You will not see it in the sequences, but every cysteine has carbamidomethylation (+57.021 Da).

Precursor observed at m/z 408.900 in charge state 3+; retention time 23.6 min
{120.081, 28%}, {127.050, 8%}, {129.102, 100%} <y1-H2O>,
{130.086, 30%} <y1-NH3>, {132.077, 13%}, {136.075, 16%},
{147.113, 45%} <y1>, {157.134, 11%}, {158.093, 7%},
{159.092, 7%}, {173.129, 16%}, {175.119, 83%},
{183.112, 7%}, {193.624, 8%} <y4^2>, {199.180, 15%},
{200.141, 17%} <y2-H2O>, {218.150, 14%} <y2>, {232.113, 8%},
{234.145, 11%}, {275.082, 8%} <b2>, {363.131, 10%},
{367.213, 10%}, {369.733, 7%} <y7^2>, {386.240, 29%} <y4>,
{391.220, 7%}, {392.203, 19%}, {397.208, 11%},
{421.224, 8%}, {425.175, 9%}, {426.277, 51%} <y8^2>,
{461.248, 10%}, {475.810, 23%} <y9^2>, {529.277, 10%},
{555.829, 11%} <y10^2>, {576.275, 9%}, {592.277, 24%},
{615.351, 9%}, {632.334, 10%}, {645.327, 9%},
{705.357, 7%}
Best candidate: NCVIRPVPAAK
ID confidence: 99%
Alternatives: none close
Molecular formula: C53H93N17O14S; Cleavages seen: 7 of 10; Protein match: Cystatin fetuin-B-type domain-containing protein (A0A8P4G3X5); Location: 134-144; Taxon: Dicentrarchus labrax; Residues whose order the peaks leave open: R5-V7, P8-A9

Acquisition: Biological source: Dicentrarchus labrax. Experimental condition: material: blood serum. For digestion, trypsin was used. Spectrometer: Orbitrap Exploris 480.